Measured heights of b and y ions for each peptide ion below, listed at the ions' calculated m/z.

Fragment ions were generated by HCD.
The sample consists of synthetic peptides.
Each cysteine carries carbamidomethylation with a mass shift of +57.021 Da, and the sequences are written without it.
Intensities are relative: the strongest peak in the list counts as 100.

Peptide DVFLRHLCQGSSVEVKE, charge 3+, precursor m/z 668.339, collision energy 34
1) 148.060 | 29.0 [y1]
2) 188.116 | 8.0 [y3(2+)]
3) 215.103 | 31.0 [b2]
4) 276.155 | 100.0 [y2]
5) 362.171 | 15.0 [b3]
6) 375.224 | 25.0 [y3]
7) 384.711 | 13.0 [b6(2+)]
8) 441.253 | 11.0 [b7(2+)]
9) 475.255 | 3.0 [b4]
10) 504.266 | 9.0 [y4]
11) 521.269 | 22.0 [b8(2+)]
12) 585.298 | 27.0 [b9(2+)]
13) 603.335 | 5.0 [y5]
14) 613.809 | 26.0 [b10(2+)]
15) 631.356 | 23.0 [b5]
16) 657.325 | 24.0 [b11(2+)]
17) 686.830 | 10.0 [y12(2+)]
18) 690.367 | 4.0 [y6]
19) 700.841 | 38.0 [b12(2+)]
20) 750.375 | 12.0 [b13(2+)]
21) 764.880 | 5.0 [y13(2+)]
22) 768.415 | 29.0 [b6]
23) 777.399 | 3.0 [y7]
24) 814.896 | 45.0 [b14(2+)]
25) 821.422 | 7.0 [y14(2+)]
26) 834.420 | 8.0 [y8]
27) 864.430 | 5.0 [b15(2+)]
28) 881.499 | 21.0 [b7]
29) 894.957 | 12.0 [y15(2+)]
30) 962.479 | 3.0 [y9]
31) 1041.530 | 7.0 [b8]
32) 1122.510 | 3.0 [y10]
33) 1169.588 | 3.0 [b9]
34) 1226.610 | 2.0 [b10]

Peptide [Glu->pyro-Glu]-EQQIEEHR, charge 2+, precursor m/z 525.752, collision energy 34
1) 175.119 | 32.0 [y1]
2) 240.098 | 63.0 [b2]
3) 285.635 | 1.0 [y4(2+)]
4) 312.178 | 60.0 [y2]
5) 342.177 | 5.0 [y5(2+)]
6) 368.156 | 100.0 [b3]
7) 406.206 | 4.0 [y6(2+)]
8) 441.220 | 43.0 [y3]
9) 481.241 | 9.0 [b4]
10) 570.263 | 92.0 [y4]
11) 610.283 | 1.0 [b5]
12) 683.347 | 39.0 [y5]
13) 811.406 | 12.0 [y6]

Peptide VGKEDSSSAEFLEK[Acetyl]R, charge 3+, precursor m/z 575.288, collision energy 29
1) 157.097 | 1.0 [b2]
2) 175.119 | 9.0 [y1]
3) 294.179 | 13.0 [y4(2+)]
4) 345.224 | 25.0 [y2]
5) 367.713 | 10.0 [y5(2+)]
6) 395.682 | 4.0 [b8(2+)]
7) 414.235 | 4.0 [b4]
8) 431.201 | 4.0 [b9(2+)]
9) 474.267 | 100.0 [y3]
10) 495.722 | 12.0 [b10(2+)]
11) 529.262 | 6.0 [b5]
12) 569.257 | 4.0 [b11(2+)]
13) 587.351 | 87.0 [y4]
14) 616.294 | 3.0 [b6]
15) 625.799 | 1.0 [b12(2+)]
16) 703.326 | 5.0 [b7]
17) 734.420 | 74.0 [y5]
18) 790.358 | 11.0 [b8]
19) 812.894 | 3.0 [y14(2+)]
20) 861.395 | 18.0 [b9]
21) 863.462 | 23.0 [y6]
22) 934.499 | 5.0 [y7]
23) 990.437 | 33.0 [b10]
24) 1021.531 | 1.0 [y8]
25) 1137.506 | 11.0 [b11]

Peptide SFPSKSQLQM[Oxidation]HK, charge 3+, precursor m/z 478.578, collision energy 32
1) 147.113 | 12.0 [y1]
2) 235.108 | 17.0 [b2]
3) 284.172 | 10.0 [y2]
4) 336.679 | 1.0 [y5(2+)]
5) 431.207 | 7.0 [y3]
6) 444.224 | 4.0 [y7(2+)]
7) 508.271 | 18.0 [y8(2+)]
8) 551.787 | 35.0 [y9(2+)]
9) 600.314 | 100.0 [y10(2+)]
10) 672.350 | 8.0 [y5]
11) 800.408 | 4.0 [y6]
12) 887.440 | 22.0 [y7]
13) 1015.535 | 3.0 [y8]
14) 1102.567 | 4.0 [y9]

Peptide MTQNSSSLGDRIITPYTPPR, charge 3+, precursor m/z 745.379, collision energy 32
1) 233.095 | 19.0 [b2]
2) 365.698 | 17.0 [y6(2+)]
3) 369.224 | 12.0 [y3]
4) 470.272 | 5.0 [y4]
5) 607.356 | 19.0 [y10(2+)]
6) 693.380 | 29.0 [y12(2+)]
7) 730.388 | 42.0 [y6]
8) 749.922 | 14.0 [y13(2+)]
9) 831.436 | 23.0 [y7]
10) 836.954 | 52.0 [y15(2+)]
11) 880.471 | 58.0 [y16(2+)]
12) 937.492 | 100.0 [y17(2+)]
13) 944.520 | 6.0 [y8]
14) 1001.521 | 73.0 [y18(2+)]
15) 1052.045 | 14.0 [y19(2+)]

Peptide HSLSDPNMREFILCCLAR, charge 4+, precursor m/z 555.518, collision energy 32
1) 175.119 | 15.0 [y1]
2) 225.098 | 19.0 [b2]
3) 246.156 | 17.0 [y2]
4) 260.139 | 4.0 [y4(2+)]
5) 338.182 | 5.0 [b3]
6) 340.154 | 16.0 [y5(2+)]
7) 359.240 | 25.0 [y3]
8) 396.696 | 4.0 [y6(2+)]
9) 425.214 | 2.0 [b4]
10) 519.271 | 74.0 [y4]
11) 519.743 | 1.0 [b9(2+)]
12) 540.241 | 35.0 [b5]
13) 584.264 | 27.0 [b10(2+)]
14) 657.798 | 100.0 [b11(2+)]
15) 679.301 | 95.0 [y5]
16) 682.318 | 2.0 [b17(3+)]
17) 714.340 | 88.0 [b12(2+)]
18) 734.865 | 4.0 [y11(2+)]
19) 770.882 | 21.0 [b13(2+)]
20) 791.886 | 4.0 [y12(2+)]
21) 792.385 | 34.0 [y6]
22) 840.413 | 4.0 [y13(2+)]

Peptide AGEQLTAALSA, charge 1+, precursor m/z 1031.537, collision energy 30
1) 258.108 | 67.0 [b3]
2) 386.167 | 60.0 [b4]
3) 499.251 | 53.0 [b5]
4) 600.299 | 39.0 [b6]
5) 671.336 | 70.0 [b7]
6) 742.373 | 100.0 [b8]
7) 855.457 | 17.0 [b9]

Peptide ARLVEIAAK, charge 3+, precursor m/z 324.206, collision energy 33
1) 145.097 | 2.0 [y3(2+)]
2) 147.113 | 91.0 [y1]
3) 201.639 | 2.0 [y4(2+)]
4) 218.150 | 68.0 [y2]
5) 228.146 | 100.0 [b2]
6) 289.187 | 73.0 [y3]
7) 341.230 | 69.0 [b3]
8) 402.271 | 19.0 [y4]
9) 440.298 | 60.0 [b4]
10) 531.314 | 6.0 [y5]
11) 569.341 | 65.0 [b5]
12) 682.425 | 2.0 [b6]

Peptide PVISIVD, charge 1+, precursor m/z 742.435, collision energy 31
1) 197.128 | 100.0 [b2]
2) 233.113 | 15.6 [y2]
3) 310.213 | 57.1 [b3]
4) 397.245 | 71.4 [b4]
5) 510.329 | 19.5 [b5]
6) 609.397 | 11.7 [b6]

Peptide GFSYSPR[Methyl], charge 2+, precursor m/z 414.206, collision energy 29
1) 189.135 | 15.0 [y1]
2) 205.097 | 22.0 [b2]
3) 286.187 | 10.0 [y2]
4) 292.129 | 4.0 [b3]
5) 373.219 | 35.0 [y3]
6) 536.283 | 30.0 [y4]
7) 623.315 | 100.0 [y5]

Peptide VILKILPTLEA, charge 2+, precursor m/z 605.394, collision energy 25
1) 213.160 | 35.0 [b2]
2) 219.098 | 28.0 [y2]
3) 326.244 | 6.0 [b3]
4) 332.182 | 10.0 [y3]
5) 389.283 | 2.0 [b7(2+)]
6) 433.229 | 2.0 [y4]
7) 439.807 | 12.0 [b8(2+)]
8) 454.339 | 7.0 [b4]
9) 496.349 | 17.0 [b9(2+)]
10) 530.282 | 71.0 [y5]
11) 555.860 | 1.0 [y10(2+)]
12) 560.871 | 15.0 [b10(2+)]
13) 567.423 | 21.0 [b5]
14) 643.366 | 8.0 [y6]
15) 680.507 | 93.0 [b6]
16) 756.450 | 1.0 [y7]
17) 777.560 | 5.0 [b7]
18) 878.607 | 71.0 [b8]
19) 884.545 | 7.0 [y8]
20) 991.691 | 100.0 [b9]
21) 997.629 | 38.0 [y9]
22) 1110.713 | 3.0 [y10]
23) 1120.734 | 3.0 [b10]

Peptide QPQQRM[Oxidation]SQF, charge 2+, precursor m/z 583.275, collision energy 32
1) 166.086 | 100.0 [y1]
2) 226.119 | 27.3 [b2]
3) 294.145 | 27.3 [y2]
4) 354.177 | 54.5 [b3]
5) 436.706 | 45.5 [b7(2+)]
6) 500.735 | 72.7 [b8(2+)]
7) 519.245 | 90.9 [y8(2+)]
8) 684.313 | 63.6 [y5]
9) 812.372 | 54.5 [y6]
10) 940.431 | 90.9 [y7]